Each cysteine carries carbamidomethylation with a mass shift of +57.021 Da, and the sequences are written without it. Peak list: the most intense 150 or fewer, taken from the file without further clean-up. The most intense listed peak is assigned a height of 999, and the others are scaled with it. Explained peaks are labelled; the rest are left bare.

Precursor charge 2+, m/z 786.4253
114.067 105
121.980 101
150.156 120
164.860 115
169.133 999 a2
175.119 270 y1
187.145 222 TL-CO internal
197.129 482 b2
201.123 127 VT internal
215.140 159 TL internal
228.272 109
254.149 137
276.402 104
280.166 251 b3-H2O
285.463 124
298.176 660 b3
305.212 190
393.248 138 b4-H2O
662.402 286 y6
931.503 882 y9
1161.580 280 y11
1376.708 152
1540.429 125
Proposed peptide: PVTLTEPGDIGAFVR [highly likely, 90%]
Mods: none
Formula: C71H114N18O22
Backbone bonds with an ion: 6 of 14
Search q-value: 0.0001
Order not shown by the fragments: P1-V2, T5-E6, P7-D9, I10-V14

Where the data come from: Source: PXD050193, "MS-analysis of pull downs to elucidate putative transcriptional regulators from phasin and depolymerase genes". The specimen is from Cupriavidus necator H16. Biotinylated promoter DNA on streptavidin magnetic beads pulled down proteins from French-press lysates. Eluates were separated by SDS-PAGE, then in-gel reduced, alkylated and trypsin-digested, and desalted on C18 StageTips. Analysis used a 50 cm C18 nanoLC column on a Q Exactive HF, DDA top10 HCD. Conditions of this sample: strain: Re2058/pCB113 (derived from H16); material: promoter pull-down eluate from crude protein extract; medium: mineral salts medium with canola oil and urea; treatment: promoter DNA pull-down. The digesting enzyme was trypsin. Instrument = Q Exactive HF. Fragments with a clear isotope pattern were recalculated as singly charged ions.